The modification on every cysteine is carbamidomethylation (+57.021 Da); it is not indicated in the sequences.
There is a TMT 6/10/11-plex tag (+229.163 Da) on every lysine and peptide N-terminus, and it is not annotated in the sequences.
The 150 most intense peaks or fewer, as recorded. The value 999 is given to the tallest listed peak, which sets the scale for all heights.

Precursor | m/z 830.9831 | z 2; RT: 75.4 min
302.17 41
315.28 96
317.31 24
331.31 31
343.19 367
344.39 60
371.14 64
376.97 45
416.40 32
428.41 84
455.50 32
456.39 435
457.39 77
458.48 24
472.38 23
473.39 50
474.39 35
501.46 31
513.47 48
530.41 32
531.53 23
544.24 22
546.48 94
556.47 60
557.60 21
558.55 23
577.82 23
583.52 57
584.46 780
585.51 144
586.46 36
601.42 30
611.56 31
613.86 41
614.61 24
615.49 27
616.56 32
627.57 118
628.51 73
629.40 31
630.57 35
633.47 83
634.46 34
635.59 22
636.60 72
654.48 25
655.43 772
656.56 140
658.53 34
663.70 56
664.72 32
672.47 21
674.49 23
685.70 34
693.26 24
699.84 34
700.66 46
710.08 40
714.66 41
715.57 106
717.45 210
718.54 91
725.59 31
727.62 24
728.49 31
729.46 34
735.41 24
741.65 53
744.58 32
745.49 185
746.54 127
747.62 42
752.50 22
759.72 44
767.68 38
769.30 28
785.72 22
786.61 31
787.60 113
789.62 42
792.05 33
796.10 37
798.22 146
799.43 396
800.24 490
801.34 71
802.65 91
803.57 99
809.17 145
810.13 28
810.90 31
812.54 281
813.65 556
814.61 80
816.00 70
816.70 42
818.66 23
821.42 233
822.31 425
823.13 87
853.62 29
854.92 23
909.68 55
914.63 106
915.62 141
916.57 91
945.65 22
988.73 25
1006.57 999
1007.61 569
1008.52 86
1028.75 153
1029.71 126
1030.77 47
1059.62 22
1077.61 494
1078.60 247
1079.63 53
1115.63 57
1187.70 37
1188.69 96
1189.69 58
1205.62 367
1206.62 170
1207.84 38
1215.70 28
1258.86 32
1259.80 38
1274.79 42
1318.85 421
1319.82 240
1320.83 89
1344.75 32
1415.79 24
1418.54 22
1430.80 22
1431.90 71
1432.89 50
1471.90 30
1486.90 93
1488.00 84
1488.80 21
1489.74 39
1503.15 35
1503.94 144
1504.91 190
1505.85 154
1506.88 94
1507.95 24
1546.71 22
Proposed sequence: LLQAPYLSGTAAAR 99%
Chemical formula: C72[13C]4H126N19[15N]O21; Theoretical neutral mass: 1659.9511 Da; Matched intensity: 53%; Neutral mass: 1659.952 Da; Residues whose order the peaks leave open: G9-A11
Fragment annotation: a1 (315.28); b1 (343.19); a2 (428.41); b2 (456.39); b2 13C (457.39); y6 (546.48); a3 (556.47); b3 (584.46); b3 13C (585.51); a4 (627.57); y7 (633.47); y7 13C (634.46); b4 (655.43); b4 13C (656.56); y8-H2O (728.49); y8-NH3 (729.46); b5-NH3 (735.41); b5 (752.50); precursor-H2O^2 (822.31); b6 (915.62); b6 13C (916.57); y10 (1006.57); y10 13C (1007.61); b7 (1028.75); b7 13C (1029.71); y11-H2O (1059.62); y11 (1077.61); y11 13C (1078.60); b8 (1115.63); y12-H2O (1187.70); y12-NH3 (1188.69); y12-NH3 13C (1189.69); y12 (1205.62); y12 13C (1206.62); y13 (1318.85); y13 13C (1319.82); b11 (1344.75); b12 (1415.79); b13 (1486.90); b13 13C (1488.00)

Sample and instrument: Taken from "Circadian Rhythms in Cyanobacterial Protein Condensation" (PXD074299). Species: Synechococcus elongatus PCC 7942 = FACHB-805. Sample conditions: strain: PCC 7942; time: dusk; extract: insoluble pellet fraction. The proteins underwent trypsin digestion. The mass spectrometer used was Orbitrap Fusion Lumos, with CID as the fragmentation method. The fragment scans are low resolution (about ±0.5 m/z).